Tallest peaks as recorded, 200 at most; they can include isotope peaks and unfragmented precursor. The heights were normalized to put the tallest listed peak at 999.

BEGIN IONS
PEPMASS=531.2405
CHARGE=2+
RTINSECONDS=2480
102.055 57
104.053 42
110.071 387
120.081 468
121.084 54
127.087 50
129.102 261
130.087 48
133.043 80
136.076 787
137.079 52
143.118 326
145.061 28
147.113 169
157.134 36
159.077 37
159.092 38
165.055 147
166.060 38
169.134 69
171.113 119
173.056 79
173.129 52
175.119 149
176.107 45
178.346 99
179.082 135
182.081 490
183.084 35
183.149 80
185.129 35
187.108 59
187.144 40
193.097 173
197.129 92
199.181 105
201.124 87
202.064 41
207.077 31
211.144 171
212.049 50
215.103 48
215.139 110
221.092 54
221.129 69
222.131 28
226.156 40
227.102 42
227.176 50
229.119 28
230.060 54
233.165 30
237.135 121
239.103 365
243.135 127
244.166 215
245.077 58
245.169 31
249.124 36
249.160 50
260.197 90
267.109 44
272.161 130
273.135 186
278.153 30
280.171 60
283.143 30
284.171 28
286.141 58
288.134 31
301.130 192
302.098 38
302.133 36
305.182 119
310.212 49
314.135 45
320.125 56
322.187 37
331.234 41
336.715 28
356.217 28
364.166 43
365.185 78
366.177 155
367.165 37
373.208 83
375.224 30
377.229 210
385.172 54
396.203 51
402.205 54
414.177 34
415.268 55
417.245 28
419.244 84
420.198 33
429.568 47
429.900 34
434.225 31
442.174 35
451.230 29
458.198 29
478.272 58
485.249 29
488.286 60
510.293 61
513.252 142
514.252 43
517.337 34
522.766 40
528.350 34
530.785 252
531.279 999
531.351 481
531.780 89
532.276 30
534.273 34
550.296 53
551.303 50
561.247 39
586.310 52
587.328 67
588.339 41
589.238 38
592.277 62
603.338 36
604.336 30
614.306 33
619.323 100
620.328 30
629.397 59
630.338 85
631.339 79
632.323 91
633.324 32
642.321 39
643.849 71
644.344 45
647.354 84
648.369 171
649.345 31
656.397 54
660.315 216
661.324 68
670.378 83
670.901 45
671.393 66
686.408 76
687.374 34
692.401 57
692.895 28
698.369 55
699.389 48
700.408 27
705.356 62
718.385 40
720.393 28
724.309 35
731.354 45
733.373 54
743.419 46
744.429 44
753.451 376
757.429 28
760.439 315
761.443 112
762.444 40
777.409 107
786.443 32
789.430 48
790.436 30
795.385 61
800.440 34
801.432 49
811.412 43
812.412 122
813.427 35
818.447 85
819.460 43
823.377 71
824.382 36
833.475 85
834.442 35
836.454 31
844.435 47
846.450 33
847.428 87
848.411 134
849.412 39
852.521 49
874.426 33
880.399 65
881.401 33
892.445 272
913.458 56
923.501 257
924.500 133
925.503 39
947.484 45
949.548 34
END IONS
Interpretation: VHEFFYGY - very strong, 99%
Formula: C54H64N10O13
Bonds covered: 5 of 7
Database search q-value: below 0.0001
Precursor neutral mass: 1060.466 Da
Order taken from the database: V1-H2
Peak identities: {"102.06": "imm. E", "110.07": "imm. H", "120.08": "imm. F", "121.08": "imm. F isotope", "136.08": "imm. Y", "137.08": "imm. Y isotope", "182.08": "y1", "183.08": "y1 isotope", "221.09": "y2-H2O", "237.14": "b2", "239.10": "y2", "366.18": "b3", "414.18": "HEF internal", "561.25": "HEFF internal", "632.32": "a5", "633.32": "a5 isotope", "660.32": "b5", "661.32": "b5 isotope", "795.39": "a6", "823.38": "b6", "824.38": "b6 isotope", "880.40": "b7", "881.40": "b7 isotope"}
Probable second peptide in the scan: GLDEGILSMK, 2+, precursor 531.78. Ions: y1 147.11, b2 171.11, y2 278.15, b3 286.14, y3 365.19, y4 478.27, b7 698.37, y8 892.45

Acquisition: The biological source of the sample is Arabidopsis thaliana. Sample conditions: material: whole seedlings; time: 11 days old. Enzyme: trypsin. Instrument: Orbitrap Fusion Lumos, HCD.